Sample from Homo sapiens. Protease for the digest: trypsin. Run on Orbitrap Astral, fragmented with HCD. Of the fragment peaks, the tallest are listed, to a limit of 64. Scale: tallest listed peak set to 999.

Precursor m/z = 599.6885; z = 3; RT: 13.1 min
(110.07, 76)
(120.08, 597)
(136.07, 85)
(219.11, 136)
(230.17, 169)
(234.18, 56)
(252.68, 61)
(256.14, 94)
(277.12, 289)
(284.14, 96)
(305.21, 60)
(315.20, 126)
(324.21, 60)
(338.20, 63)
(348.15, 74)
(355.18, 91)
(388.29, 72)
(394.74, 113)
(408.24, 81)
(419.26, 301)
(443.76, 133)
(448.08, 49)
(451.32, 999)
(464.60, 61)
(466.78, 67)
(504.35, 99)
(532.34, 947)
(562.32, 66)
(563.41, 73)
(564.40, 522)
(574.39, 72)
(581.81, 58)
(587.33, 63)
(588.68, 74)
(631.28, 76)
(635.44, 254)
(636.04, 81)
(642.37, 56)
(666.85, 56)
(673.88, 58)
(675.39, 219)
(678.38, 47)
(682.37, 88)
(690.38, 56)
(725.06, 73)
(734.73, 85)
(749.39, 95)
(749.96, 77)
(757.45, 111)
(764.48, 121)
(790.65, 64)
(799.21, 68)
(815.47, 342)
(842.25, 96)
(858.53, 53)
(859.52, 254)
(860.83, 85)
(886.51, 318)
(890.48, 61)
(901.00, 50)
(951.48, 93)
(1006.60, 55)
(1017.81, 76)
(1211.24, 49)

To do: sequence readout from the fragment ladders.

Neutral precursor mass: 1796.044 Da, from m/z 599.6885 at charge 3+.

Take water plus a proton (19.018) as the start and read the y series from the C-terminus:
y1 451.32: +432.30 = K(+304.21)
y2 564.40: +113.08 = L/I
y3 635.44: +71.04 = A
y4 764.48: +129.04 = E
End of the y ladder to MH+: 1032.57 = an unassigned stretch

b series read N-terminus first; origin at a proton (1.007):
b1 419.26: +418.25 = N with the terminal +304.21
b2 532.34: +113.08 = L/I
b4 815.47: +283.13 = perhaps P + W (order unknown)
b5 886.51: +71.04 = A

Given the precursor mass, the b ion at 886.51 and the y ion at 764.48 break bonds that are 147.07 apart: F

Together the steps give (tmtpro)-NL(283.13 Da)AFEALK(tmtpro), with each open stretch written as its mass. Any L could be I.

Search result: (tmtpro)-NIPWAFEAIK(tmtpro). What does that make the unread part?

283.13: PW, 283.132 by calculation
The whole peptide comes to 1796.048 Da, against 1796.044 measured.

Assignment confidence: confident, 99%
Explained peaks: {"y1": 451.32, "b2": 532.34, "immonium F": 120.08, "y2": 564.40, "b4": 815.47, "b5": 886.51, "b1": 419.26, "internal FE": 277.12, "y3": 635.44, "internal AF": 219.11, "y4": 764.48, "a2": 504.35, "internal PW": 284.14, "internal PW-CO": 256.14, "internal PWA": 355.18, "internal PWAFE": 631.28, "internal AFE": 348.15, "whole tag": 305.21}